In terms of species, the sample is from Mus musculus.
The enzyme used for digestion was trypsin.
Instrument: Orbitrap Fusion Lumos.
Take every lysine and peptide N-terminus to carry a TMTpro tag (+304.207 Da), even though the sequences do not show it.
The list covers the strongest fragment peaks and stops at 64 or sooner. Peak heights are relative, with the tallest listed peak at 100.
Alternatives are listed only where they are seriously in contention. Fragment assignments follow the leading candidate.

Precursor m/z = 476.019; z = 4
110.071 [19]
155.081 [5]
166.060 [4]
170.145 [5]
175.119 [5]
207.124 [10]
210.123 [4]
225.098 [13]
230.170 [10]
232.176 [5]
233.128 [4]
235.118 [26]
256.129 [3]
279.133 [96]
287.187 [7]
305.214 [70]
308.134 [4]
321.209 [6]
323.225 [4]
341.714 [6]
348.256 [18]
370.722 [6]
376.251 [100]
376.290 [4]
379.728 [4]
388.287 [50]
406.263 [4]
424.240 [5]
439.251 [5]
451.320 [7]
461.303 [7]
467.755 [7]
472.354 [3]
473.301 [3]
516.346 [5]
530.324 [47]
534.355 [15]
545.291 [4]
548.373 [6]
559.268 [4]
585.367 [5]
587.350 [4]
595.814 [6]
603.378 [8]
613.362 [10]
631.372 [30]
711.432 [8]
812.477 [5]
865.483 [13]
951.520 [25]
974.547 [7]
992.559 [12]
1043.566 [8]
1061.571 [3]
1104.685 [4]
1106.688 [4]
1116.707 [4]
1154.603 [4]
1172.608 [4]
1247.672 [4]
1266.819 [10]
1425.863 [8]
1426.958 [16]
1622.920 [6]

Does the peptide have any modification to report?
No.

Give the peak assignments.
110.07: immonium H
155.08: internal PG
207.12: internal PH-CO
225.10: internal HS
235.12: internal PH
256.13: internal PGT
279.13: y2
305.21: cleaved tag
348.26: a1
376.25: b1
467.76: b7-H2O^2
473.30: b2
516.35: internal TK-H2O
530.32: b3
534.36: internal TK
545.29: b8^2
595.81: b9^2
603.38: a4
613.36: b4-H2O
631.37: b4
711.43: y3
812.48: y4
865.48: b6
992.56: internal PHSHTK
1172.61: b9-H2O
1622.92: b10

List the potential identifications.
#1 APGTPHSHTKPY [high, 99%]

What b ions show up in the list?
b1, b2, b3, b4, b6, b8, b9 and b10.